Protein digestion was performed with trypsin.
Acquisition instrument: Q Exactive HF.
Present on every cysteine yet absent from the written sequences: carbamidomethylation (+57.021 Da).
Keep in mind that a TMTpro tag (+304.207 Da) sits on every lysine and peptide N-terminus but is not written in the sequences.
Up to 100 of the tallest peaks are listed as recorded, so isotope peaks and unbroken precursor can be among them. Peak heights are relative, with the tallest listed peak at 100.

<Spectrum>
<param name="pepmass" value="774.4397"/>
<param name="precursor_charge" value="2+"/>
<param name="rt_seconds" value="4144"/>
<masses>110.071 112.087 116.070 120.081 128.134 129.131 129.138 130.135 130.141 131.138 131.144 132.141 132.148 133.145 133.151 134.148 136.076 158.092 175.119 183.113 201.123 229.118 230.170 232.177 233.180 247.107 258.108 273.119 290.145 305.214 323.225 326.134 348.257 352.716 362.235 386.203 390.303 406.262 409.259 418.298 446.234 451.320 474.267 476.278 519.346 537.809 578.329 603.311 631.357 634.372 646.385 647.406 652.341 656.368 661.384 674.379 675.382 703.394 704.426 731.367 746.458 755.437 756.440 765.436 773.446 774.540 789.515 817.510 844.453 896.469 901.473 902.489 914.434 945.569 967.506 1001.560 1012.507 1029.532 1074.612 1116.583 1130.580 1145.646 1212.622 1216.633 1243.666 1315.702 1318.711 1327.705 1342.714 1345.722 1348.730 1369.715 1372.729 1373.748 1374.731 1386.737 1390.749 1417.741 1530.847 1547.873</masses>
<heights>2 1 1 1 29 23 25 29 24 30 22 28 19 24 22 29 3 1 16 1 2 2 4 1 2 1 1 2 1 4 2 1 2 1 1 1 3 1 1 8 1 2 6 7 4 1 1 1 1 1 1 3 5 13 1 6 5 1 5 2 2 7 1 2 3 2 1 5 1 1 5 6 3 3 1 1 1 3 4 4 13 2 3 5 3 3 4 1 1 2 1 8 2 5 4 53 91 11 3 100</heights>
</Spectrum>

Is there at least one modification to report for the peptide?
Nope.

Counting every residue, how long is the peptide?
It has 11 residues.

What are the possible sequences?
{"LTQGLQEALDR": "99%"}

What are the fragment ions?
112.087: imm R-17; 128.134: reporter ion; 129.131: reporter ion; 129.138: reporter ion; 130.135: reporter ion; 130.141: reporter ion; 131.138: reporter ion; 131.144: reporter ion; 132.141: reporter ion; 132.148: reporter ion; 133.145: reporter ion; 133.151: reporter ion; 134.148: reporter ion; 158.092: y1-17; 175.119: y1; 273.119: y2-17; 290.145: y2; 305.214: cleaved tag; 386.203: y3-17; 390.303: a1; 418.298: b1; 474.267: y4; 519.346: b2; 603.311: y5; 647.406: b3; 704.426: b4; 731.367: y6; 765.436: parent-18^2; 789.515: a5; 817.510: b5; 844.453: y7; 901.473: y8; 945.569: b6; 1012.507: y9-17; 1029.532: y9; 1074.612: b7; 1130.580: y10; 1145.646: b8; 1373.748: b10; 1547.873: parent
Likely also present: TIDFDAYSVGR/2 at m/z 774.41, with 634.372: b3; 652.341: y6; 896.469: b5; 914.434: y8; 967.506: b6